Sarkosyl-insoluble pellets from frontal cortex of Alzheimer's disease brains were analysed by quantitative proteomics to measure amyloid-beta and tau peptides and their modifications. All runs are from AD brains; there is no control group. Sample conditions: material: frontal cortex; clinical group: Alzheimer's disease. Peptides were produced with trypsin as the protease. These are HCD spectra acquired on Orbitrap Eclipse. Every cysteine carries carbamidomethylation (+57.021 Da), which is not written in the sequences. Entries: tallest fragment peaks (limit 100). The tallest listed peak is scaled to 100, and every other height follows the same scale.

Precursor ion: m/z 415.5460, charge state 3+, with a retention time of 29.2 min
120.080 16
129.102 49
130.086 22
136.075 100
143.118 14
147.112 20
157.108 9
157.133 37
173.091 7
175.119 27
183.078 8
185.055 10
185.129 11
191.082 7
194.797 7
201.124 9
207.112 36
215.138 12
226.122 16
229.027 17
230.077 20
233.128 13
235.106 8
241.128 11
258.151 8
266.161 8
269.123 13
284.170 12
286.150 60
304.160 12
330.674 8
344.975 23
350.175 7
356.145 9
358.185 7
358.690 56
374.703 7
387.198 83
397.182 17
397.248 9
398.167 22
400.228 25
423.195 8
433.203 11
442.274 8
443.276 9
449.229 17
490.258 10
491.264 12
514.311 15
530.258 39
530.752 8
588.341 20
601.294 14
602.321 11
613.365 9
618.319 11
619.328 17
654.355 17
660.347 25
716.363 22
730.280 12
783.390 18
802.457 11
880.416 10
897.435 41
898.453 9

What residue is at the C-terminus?
K, that is, lysine.

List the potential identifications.
LAYNEEQIHK
P(correct): 0.99
Other contenders: none found

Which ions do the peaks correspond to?
y1 (147.112) | y2 (284.170) | y5 (654.355) | y6 (783.390) | y7 (897.435) | y7++ (449.229) | y8++ (530.752) | b2 (185.129) | y1-H2O (129.102) | y1-NH3 (130.086) | y2-H2O (266.161) | y7-NH3 (880.416) | a2 (157.133) | immonium Y (136.075)